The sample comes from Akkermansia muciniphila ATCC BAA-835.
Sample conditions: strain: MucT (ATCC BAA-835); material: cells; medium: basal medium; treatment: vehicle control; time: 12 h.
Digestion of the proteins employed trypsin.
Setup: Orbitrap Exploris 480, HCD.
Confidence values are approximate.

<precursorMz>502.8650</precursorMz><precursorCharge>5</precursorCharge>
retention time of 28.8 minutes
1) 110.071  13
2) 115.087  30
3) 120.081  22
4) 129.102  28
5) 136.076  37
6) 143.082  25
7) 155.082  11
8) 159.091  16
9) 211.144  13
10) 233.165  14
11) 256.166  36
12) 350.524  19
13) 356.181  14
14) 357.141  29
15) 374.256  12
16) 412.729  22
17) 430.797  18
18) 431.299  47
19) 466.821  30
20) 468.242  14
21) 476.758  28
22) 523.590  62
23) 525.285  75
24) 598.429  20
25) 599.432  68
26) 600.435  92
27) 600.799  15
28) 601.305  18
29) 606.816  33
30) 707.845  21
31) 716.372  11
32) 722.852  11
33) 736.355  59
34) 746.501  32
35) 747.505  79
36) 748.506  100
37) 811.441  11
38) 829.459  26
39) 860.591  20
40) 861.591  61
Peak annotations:
mz,ion
412.73,y7 2+
476.76,y8 2+
525.29,y9 2+
350.52,y9 3+
606.82,y10 2+
707.85,y12 2+
736.36,y13 2+
523.59,y14 3+
716.37,b6
829.46,b7
468.24,y8-NH3 2+
811.44,b7-H2O
722.85,b13-NH3 2+
357.14,internal-PGSD
110.07,immonium H
136.08,immonium Y
159.09,immonium W
Proposed sequence: SWNKLSLIPGSDYPQIADRHGR
Est. probability: 90%
Mods: none; Elemental formula: C111H172N34O33; Error: +2.4 ppm; Matched intensity: 38%; Bond coverage: 9 of 21; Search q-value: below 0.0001; From protein: PDZ domain-containing protein (Amuc_0119, B2ULS0); Taxon: Akkermansia muciniphila; Precursor neutral mass: 2509.289 Da